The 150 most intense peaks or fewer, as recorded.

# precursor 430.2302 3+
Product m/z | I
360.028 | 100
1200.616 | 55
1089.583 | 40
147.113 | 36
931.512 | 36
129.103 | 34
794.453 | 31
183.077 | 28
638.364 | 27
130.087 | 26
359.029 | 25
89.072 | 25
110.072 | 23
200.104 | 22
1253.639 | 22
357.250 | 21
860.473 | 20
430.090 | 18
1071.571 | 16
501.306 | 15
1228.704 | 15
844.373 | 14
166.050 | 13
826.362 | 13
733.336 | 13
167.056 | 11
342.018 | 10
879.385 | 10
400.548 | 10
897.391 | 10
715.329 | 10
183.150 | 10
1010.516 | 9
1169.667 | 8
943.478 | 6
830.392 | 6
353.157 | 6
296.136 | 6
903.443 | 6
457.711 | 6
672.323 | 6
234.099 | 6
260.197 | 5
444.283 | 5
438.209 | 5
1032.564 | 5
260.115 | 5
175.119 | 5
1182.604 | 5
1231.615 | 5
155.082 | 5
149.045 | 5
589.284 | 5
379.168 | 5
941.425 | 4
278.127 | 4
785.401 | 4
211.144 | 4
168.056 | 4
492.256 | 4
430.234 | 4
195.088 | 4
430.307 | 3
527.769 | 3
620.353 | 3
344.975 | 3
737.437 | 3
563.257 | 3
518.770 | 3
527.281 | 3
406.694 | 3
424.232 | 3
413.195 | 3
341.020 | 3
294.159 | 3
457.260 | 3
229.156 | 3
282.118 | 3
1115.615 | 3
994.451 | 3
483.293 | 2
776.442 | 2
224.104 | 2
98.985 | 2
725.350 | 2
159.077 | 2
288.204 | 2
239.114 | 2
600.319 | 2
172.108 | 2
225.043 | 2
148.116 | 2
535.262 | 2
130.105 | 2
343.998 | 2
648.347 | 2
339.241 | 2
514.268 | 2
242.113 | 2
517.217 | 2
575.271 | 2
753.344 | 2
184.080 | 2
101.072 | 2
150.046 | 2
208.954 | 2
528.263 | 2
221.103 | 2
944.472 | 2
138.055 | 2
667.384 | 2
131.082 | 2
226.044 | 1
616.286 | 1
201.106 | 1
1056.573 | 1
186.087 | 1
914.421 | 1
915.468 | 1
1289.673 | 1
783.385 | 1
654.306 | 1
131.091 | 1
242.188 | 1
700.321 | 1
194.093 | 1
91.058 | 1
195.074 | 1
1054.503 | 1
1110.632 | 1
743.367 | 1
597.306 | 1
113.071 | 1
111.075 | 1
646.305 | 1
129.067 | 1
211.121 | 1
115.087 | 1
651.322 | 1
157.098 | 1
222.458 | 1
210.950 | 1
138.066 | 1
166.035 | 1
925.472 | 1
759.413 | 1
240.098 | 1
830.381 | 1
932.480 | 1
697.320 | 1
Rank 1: AQGTHGVHGSPLK
Certainty: confident
Modifications: none | Theoretical neutral mass: 1287.6684 Da | Bonds covered: 11 of 12 | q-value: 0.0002 | Protein match: Transketolase (SMACR_04018, A0A8S8ZPE7) | Species: Sordaria macrospora | Measured neutral mass: 1287.669 Da | Order not fixed by the main ion series: A1-Q2
Ions assigned: 147.113 y1, 260.197 y2, 357.250 y3, 444.283 y4, 501.306 y5, 638.364 y6, 737.437 y7, 794.453 y8, 931.512 y9, 1032.564 y10, 1089.583 y11, 200.104 b2, 651.322 b7, 129.103 y1-H2O, 130.087 y1-NH3, 242.188 y2-H2O, 339.241 y3-H2O, 483.293 y5-H2O, 620.353 y6-H2O, 776.442 y8-H2O, 457.260 y9-H2O²⁺, 1071.571 y11-H2O, 1200.616 y12-NH3, 600.319 y12-H2O²⁺, 183.077 b2-NH3, 239.114 b3-H2O, 240.098 b3-NH3, 914.421 b10-H2O, 457.711 b10-H2O²⁺, 172.108 a2, 424.232 p-H2O³⁺, 430.234 p³⁺, 131.082 GT-CO internal, 157.098 GV internal, 159.077 GT internal, 183.150 PL-CO internal, 186.087 QG internal, 195.088 HG internal, 211.144 PL internal, 224.104 GSP-H2O internal, 242.113 GSP internal, 278.127 GTH-H2O internal, 282.118 HGS internal, 294.159 HGV internal, 296.136 GTH internal, 353.157 GTHG internal, 101.072 imm Q, 110.072 imm H, 111.075 imm H iso1, 130.105 y1-H2O iso1, 131.091 y1-NH3 iso1, 148.116 y1 iso1, 184.080 b2-NH3 iso1, 201.106 b2 iso1

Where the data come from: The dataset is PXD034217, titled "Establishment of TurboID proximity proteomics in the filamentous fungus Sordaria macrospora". Origin (species): Sordaria macrospora. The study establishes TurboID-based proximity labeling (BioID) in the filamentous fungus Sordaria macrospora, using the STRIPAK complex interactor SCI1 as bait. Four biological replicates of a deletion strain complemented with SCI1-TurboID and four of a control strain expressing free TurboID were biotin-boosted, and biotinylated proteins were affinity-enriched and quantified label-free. Recorded for this sample: material: mycelium; medium: Sordaria Westergaard's medium with 50 nM biotin and 40 mg/L arginine; time: 4 days growth; treatment: biotin boost 10 µM, 30 min; extract: biotin affinity purification (Strep-Tactin). Digestion of the proteins employed trypsin. Instrument | Q Exactive HF. Multiply charged fragments may be listed at their singly charged m/z, since the data were charge-deconvoluted.